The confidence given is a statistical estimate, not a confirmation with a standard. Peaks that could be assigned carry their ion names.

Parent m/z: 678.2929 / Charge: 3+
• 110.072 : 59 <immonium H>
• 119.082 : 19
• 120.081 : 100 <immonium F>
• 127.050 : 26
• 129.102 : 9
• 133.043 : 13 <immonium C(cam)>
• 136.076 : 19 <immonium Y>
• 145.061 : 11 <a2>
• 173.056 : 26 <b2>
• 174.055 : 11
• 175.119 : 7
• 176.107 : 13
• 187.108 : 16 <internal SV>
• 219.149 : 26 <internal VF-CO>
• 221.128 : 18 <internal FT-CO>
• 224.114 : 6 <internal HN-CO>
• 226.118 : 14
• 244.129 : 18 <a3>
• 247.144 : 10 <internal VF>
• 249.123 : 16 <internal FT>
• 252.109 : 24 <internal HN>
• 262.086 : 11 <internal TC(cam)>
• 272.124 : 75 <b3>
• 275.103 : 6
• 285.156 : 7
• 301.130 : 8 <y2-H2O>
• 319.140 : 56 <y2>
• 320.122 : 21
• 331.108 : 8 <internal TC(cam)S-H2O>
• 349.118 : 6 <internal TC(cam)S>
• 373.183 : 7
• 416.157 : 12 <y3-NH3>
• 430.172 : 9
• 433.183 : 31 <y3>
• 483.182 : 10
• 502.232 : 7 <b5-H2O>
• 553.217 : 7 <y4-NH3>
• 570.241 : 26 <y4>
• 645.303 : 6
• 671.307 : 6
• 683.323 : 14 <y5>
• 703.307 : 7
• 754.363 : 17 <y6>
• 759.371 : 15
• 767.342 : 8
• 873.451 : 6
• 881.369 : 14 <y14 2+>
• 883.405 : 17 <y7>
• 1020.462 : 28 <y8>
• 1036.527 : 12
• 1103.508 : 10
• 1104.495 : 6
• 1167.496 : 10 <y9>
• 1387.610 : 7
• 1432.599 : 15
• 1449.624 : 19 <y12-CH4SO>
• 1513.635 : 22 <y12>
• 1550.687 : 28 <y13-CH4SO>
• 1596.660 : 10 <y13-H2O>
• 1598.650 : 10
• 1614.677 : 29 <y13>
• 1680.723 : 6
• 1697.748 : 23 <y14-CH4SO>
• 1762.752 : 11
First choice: GDVFTC(cam)SVM(ox)HEALHNHY
Match confidence: 99%
Monoisotopic mass: 2031.8567 Da | Error: +0.1 ppm | Intensity explained: 75% | Backbone bonds with an ion: 12 of 16 | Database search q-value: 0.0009

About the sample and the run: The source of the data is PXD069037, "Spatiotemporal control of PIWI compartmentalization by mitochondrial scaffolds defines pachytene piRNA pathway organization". In terms of species, the sample is from Mus musculus. Recorded for this sample: material: testis; genotype: wild type; time: adult; extract: immunoprecipitate. Peptides were produced with trypsin as the protease. Instrument = Q Exactive. Fragment m/z values are singly charged equivalents where a charge could be assigned, and as recorded otherwise.